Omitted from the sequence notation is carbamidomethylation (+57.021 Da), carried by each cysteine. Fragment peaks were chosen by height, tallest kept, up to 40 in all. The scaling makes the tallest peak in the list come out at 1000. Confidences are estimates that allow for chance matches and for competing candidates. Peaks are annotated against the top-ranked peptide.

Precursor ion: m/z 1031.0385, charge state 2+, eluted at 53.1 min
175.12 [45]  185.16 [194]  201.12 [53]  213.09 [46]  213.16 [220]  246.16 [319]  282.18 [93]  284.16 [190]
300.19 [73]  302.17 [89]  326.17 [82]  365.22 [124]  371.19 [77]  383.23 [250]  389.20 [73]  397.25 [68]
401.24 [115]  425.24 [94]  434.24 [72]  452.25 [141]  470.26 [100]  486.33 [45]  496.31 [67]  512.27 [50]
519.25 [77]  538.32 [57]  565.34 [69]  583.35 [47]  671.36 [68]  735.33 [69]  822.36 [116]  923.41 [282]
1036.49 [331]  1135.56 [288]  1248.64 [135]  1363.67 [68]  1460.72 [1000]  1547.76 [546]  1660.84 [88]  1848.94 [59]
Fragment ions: {"y1": 175.12, "a2": 185.16, "int(IS)": 201.12, "int(PD)": 213.09, "b2": 213.16, "y2": 246.16, "b3-H2O": 282.18, "int(IST-H2O)": 284.16, "b3": 300.19, "int(IST)": 302.17, "int(PDI)": 326.17, "b4-H2O": 383.23, "int(STLS)": 389.20, "b4": 401.24, "int(PDIV)": 425.24, "b5-H2O": 496.31, "y5": 519.25, "int(PDIVI)": 538.32, "b6-H2O": 583.35, "y7": 735.33, "y8": 822.36, "y9": 923.41, "y10": 1036.49, "y11": 1135.56, "y12": 1248.64, "y13": 1363.67, "y14": 1460.72, "y15": 1547.76, "y16": 1660.84}
Proposed peptide: VISTLSPDIVITSSEASDAR (secure)
Matched intensity: 85%; Bonds covered: 15 of 19; Neutral mass: 2060.062 Da

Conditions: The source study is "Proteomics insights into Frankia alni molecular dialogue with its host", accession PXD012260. The sample was taken from Frankia alni ACN14a. Proteins were digested with trypsin. What were the spectra measured on? Q Exactive.